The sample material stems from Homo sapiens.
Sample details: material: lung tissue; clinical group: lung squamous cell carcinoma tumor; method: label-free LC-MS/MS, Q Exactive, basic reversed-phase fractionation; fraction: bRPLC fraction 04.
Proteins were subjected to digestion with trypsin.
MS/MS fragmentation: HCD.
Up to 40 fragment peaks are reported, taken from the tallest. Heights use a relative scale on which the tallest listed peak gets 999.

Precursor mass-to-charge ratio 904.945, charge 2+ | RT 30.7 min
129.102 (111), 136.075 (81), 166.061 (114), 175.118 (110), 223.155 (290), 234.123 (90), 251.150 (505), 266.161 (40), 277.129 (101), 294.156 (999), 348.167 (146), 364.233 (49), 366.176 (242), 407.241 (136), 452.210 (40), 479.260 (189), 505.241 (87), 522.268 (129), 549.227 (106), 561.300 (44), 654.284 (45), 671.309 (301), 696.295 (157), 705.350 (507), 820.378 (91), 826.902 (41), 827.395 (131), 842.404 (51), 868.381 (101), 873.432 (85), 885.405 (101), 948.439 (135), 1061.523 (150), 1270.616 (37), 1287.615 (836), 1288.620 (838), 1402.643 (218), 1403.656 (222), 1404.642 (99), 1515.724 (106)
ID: [Carbamyl]-IHIDPEIQDGSPTTSR
Estimated confidence: near certain
Mods: carbamylation on the N-terminus | Formula: C75H121N23O29 | Calculated mass: 1807.8701 Da | Explained intensity: 73% | Bond coverage: 10 of 15 | Organism: Homo sapiens | Neutral mass: 1807.875 Da | Residues whose order the peaks leave open: P5-E6, G10-S11, P12-S15
Fragment matches: 175.118 y1, 561.300 y5, 705.350 y7, 820.378 y8, 948.439 y9, 1061.523 y10, 1287.615 y12, 1402.643 y13, 1515.724 y14, 826.902 y15(2+), 294.156 b2, 407.241 b3, 522.268 b4, 129.102 a1, 266.161 a2, 223.155 int HI-CO, 251.150 int HI, 366.176 int HID, 1288.620 y12 13C, 1403.656 y13 13C